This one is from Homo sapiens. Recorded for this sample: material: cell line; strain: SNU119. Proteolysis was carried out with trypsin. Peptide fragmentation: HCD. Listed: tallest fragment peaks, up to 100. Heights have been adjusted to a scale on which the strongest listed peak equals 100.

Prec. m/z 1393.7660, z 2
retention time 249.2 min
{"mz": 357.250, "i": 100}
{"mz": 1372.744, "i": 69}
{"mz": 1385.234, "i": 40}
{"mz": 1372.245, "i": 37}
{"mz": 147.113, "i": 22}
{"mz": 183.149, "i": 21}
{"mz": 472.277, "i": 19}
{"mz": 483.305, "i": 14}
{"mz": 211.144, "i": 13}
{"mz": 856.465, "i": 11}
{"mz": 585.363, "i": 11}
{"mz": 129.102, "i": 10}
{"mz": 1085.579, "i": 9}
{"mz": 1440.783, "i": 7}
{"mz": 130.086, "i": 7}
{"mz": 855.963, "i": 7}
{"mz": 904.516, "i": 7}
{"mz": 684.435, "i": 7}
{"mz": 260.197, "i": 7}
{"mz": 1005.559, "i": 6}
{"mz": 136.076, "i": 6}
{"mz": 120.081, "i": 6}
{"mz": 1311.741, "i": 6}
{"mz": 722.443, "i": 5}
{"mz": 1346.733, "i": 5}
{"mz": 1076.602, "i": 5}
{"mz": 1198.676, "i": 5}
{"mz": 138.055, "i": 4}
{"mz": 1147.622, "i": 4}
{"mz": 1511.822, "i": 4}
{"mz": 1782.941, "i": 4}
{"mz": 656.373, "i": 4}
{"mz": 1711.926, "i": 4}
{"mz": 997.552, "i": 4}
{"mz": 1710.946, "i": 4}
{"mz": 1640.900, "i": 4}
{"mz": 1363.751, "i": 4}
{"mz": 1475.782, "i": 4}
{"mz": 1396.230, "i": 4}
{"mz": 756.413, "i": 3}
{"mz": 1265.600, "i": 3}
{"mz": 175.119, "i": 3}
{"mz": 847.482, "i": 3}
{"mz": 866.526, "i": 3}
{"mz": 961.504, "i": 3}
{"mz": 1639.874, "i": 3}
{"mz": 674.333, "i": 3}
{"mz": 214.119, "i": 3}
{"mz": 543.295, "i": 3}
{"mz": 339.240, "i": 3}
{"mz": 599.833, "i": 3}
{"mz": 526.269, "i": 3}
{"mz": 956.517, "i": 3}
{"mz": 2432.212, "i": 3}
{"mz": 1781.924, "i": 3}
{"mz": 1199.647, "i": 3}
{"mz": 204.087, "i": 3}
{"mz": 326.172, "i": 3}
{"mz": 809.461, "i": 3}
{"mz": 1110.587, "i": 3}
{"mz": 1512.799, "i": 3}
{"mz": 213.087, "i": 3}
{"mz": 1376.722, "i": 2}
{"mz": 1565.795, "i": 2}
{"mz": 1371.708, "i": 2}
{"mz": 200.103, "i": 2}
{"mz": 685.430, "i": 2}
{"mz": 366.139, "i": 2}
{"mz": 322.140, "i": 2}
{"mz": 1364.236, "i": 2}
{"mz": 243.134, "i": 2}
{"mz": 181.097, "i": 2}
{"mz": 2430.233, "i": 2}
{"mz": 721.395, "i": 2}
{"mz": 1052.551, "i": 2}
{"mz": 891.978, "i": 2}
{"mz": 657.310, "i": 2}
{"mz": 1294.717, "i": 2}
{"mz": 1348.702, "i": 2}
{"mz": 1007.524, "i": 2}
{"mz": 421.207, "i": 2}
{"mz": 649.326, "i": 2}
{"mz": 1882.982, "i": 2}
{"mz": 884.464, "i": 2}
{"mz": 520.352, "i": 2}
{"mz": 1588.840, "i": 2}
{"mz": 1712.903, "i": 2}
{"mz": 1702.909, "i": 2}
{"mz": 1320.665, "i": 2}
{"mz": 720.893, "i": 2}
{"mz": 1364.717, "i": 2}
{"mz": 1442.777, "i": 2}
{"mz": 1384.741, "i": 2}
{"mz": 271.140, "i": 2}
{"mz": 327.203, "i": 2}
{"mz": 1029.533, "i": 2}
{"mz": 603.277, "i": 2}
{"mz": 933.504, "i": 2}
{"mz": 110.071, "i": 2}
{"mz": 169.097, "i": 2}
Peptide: [Carbamyl]-GIIRPGTAFELLEAQAATGYVIDPIK 99%
Formula: C127H204N32O38; Calculated mass: 2785.5014 Da; Mass error: +5.7 ppm; Bonds covered: 21 of 25; Protein match: Plectin (PLEC, Q15149); Location: 4093-4118; Neutral mass: 2785.517 Da; Stretches of unproven order: G1-I2, P5-A8
Assignments: [(120.08, "Imm-F"), (129.10, "y1-H2O"), (130.09, "y1-NH3"), (136.08, "Imm-Y"), (147.11, "y1"), (183.15, "int. PI-CO"), (200.10, "int. AQ"), (211.14, "int. PI"), (213.09, "int. DP"), (214.12, "b2"), (243.13, "int. EL"), (260.20, "y2"), (271.14, "int. AQA"), (322.14, "int. TGY"), (326.17, "int. IDP"), (327.20, "b3"), (339.24, "y3-H2O"), (357.25, "y3"), (421.21, "int. TGYV"), (472.28, "y4"), (483.31, "b4"), (585.36, "y5"), (603.28, "int. PGTAFE"), (684.44, "y6"), (720.89, "b13(2+)"), (721.40, "b7-NH3"), (756.41, "b14(2+)"), (809.46, "b8"), (847.48, "y7"), (855.96, "b16(2+)"), (856.47, "b16(2+) isotope"), (904.52, "y8"), (933.50, "b18-NH3(2+)"), (956.52, "b9"), (961.50, "b19-H2O(2+)"), (1005.56, "y9"), (1076.60, "y10"), (1085.58, "b10"), (1147.62, "y11"), (1198.68, "b11"), (1294.72, "b12-NH3"), (1311.74, "b12"), (1346.73, "y13"), (1384.74, "parent-H2O(2+)"), (1385.23, "parent-NH3(2+)"), (1440.78, "b13"), (1475.78, "y14"), (1511.82, "b14"), (1588.84, "y15"), (1639.87, "b15"), (1710.95, "b16"), (1781.92, "b17"), (1782.94, "b17 isotope"), (1882.98, "b18"), (2430.23, "b23")]